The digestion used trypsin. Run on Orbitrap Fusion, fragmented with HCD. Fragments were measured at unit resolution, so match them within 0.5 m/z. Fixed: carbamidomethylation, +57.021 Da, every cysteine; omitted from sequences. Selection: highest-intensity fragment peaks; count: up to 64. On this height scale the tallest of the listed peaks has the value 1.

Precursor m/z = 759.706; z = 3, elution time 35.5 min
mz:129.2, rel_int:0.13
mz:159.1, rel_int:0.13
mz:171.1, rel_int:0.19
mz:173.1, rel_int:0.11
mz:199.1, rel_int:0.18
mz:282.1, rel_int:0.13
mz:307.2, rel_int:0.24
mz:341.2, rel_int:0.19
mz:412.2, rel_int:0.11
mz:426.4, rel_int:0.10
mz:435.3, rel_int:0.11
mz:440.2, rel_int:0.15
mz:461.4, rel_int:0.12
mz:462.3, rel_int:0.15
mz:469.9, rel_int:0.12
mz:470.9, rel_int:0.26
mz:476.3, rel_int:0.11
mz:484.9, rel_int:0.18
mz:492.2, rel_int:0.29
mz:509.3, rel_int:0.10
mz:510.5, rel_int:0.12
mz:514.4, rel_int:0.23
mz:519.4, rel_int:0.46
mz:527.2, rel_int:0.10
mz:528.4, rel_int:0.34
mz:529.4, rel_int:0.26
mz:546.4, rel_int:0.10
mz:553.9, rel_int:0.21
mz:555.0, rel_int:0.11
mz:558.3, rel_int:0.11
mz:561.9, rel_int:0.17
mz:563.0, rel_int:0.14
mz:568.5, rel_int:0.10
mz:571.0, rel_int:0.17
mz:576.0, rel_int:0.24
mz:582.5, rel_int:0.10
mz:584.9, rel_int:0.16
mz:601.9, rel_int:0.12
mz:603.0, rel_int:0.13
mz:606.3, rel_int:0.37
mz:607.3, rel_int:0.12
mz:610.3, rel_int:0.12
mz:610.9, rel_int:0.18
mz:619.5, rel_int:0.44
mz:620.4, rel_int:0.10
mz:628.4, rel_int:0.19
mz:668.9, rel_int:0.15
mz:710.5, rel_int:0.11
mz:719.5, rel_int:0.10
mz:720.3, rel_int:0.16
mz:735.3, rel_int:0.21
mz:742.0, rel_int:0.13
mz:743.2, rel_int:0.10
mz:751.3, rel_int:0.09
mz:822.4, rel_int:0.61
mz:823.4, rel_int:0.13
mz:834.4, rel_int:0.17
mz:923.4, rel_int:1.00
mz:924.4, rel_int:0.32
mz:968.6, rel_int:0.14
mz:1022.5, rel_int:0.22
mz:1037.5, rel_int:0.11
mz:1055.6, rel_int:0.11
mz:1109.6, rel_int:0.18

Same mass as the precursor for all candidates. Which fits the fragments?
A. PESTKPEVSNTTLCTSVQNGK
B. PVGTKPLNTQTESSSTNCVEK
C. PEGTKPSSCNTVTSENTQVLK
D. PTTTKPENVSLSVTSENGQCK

Option D: PTTTKPENVSLSVTSENGQCK.

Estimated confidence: 0.99
Identified fragments: {"y1-H2O+": 129.2, "a2+": 171.1, "b2+": 199.1, "y2+": 307.2, "y3+": 435.3, "y8++": 462.3, "b9++": 484.9, "y4+": 492.2, "b10-H2O++": 519.4, "b10++": 528.4, "b11-H2O++": 576.0, "b11++": 584.9, "y5+": 606.3, "y5+ iso1": 607.3, "b12-H2O++": 619.5, "b12++": 628.4, "b13-H2O++": 668.9, "b14-H2O++": 719.5, "y6+": 735.3, "y7+": 822.4, "y7+ iso1": 823.4, "y8+": 923.4, "y8+ iso1": 924.4, "b9+": 968.6, "y9+": 1022.5, "b10-H2O+": 1037.5, "b10+": 1055.6, "y10+": 1109.6}